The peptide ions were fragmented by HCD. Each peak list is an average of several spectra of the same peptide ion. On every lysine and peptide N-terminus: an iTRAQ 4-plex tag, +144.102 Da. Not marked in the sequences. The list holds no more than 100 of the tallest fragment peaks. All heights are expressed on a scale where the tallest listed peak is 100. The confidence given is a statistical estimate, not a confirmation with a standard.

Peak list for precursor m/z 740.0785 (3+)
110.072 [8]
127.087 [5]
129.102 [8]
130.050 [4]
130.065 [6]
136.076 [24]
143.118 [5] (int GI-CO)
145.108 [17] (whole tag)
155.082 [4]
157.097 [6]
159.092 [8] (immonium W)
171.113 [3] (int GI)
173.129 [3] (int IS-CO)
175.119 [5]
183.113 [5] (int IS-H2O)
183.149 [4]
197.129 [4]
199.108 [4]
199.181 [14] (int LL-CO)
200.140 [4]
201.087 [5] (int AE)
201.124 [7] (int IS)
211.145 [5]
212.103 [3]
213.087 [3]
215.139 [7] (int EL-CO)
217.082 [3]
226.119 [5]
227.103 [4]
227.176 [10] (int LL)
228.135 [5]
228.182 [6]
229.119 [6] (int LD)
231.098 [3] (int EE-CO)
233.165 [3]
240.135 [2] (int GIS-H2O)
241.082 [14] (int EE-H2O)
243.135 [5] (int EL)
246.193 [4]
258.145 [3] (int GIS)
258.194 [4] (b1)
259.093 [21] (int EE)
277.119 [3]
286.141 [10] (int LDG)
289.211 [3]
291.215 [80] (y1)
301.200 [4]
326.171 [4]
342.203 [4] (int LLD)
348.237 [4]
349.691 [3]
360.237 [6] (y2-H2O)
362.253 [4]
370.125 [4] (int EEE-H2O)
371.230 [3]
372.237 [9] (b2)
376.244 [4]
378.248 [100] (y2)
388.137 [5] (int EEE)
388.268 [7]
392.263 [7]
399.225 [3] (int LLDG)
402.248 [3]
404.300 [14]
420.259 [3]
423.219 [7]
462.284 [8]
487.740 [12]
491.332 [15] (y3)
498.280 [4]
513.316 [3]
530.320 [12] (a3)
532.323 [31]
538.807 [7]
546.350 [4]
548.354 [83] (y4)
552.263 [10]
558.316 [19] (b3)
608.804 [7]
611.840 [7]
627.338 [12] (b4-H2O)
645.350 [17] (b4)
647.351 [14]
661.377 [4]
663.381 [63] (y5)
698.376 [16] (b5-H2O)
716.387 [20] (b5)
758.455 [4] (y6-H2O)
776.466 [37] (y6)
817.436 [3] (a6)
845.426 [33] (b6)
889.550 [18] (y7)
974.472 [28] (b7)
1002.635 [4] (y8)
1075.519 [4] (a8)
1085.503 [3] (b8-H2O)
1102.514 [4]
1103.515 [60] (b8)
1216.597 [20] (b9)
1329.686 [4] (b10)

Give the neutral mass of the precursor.
First m/z − 1.00728, then × 3: 2217.214 Da.

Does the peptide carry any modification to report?
None to report.

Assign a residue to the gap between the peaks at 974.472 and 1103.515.
gap=129.043; residue=glutamate (E); residue mass=129.043

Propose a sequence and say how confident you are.
LNWSAEEELLLLDGISK [firm]

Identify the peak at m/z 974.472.
The ion at m/z 974.472 is b7, corresponding to the first 7 residues (LNWSAEE), charge 1+.

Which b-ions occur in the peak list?
b1, b2, b3, b4, b5, b6, b7, b8, b9 and b10.